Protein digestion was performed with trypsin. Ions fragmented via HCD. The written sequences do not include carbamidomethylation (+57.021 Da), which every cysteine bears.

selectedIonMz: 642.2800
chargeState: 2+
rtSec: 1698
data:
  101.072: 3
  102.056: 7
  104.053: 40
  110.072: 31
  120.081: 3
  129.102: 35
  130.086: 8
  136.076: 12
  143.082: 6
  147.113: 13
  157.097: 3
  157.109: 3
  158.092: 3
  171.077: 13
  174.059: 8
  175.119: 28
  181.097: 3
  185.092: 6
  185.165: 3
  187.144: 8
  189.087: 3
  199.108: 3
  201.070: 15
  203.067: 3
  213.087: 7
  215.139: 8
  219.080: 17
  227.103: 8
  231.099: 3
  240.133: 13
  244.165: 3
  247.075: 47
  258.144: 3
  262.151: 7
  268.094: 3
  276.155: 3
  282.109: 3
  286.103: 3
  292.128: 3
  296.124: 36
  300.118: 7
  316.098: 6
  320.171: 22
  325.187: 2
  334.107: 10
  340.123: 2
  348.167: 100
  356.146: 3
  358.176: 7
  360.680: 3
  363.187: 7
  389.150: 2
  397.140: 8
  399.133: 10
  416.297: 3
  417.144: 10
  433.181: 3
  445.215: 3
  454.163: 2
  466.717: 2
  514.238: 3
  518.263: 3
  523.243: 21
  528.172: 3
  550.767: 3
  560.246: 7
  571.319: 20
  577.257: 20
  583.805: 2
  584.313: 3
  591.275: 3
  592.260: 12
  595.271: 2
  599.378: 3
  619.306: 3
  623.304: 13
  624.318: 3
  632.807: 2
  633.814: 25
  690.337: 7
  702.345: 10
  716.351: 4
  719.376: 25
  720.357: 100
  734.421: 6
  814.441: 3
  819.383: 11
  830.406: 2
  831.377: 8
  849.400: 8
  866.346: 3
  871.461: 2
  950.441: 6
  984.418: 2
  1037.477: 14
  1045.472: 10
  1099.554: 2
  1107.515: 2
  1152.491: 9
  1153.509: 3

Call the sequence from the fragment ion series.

Precursor m/z 642.2800 at 2+ works out to 1282.545 Da neutral mass.

y ions: C-terminus first, starting mass water plus a proton (19.018):
y1 147.113: +128.095 = K
y2 276.155: +129.042 = perhaps E
y3 363.187: +87.032 = S
y5 623.304: +260.117 = a gap consistent with L/I + M(+15.99), or P + Y
y6 720.357: +97.053 = P
y7 849.400: +129.043 = E
y8 950.441: +101.041 = T
y9 1037.477: +87.036 = S
y10 1152.491: +115.014 = D
Between the last y ion and the whole peptide (MH+): 131.06 = M

b ladder, starting at 1.007 for a proton, read from the N-terminus:
b2 247.075: +246.068 = a gap consistent with D + M
b3 334.107: +87.032 = S

Sequence with mass gaps: MDSTEP<gap 260.117>S<gap 129.042>K.

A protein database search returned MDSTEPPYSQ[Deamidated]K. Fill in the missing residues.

Gap 260.117 -> PY (260.116)
Gap 129.042 -> Q[Deamidated] (129.043)
The peptide's calculated mass is 1282.539 Da.

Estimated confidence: 99%
Ion assignments: 720.357 y6 | 247.075 b2 | 104.053 imm. M | 129.102 y1-H2O | 219.080 a2 | 1037.477 y9 | 147.113 y1 | 623.304 y5 | 136.076 imm. Y | 702.345 y6-H2O | 417.144 b4-H2O | 334.107 b3 | 1152.491 y10 | 831.377 y7-H2O | 849.400 y7 | 130.086 y1-NH3 | 363.187 y3 | 358.176 int(PPY) | 102.056 imm. E | 316.098 b3-H2O | 950.441 y8 | 360.680 y6²⁺ | 276.155 y2 | 258.144 y2-H2O | 466.717 y8-H2O²⁺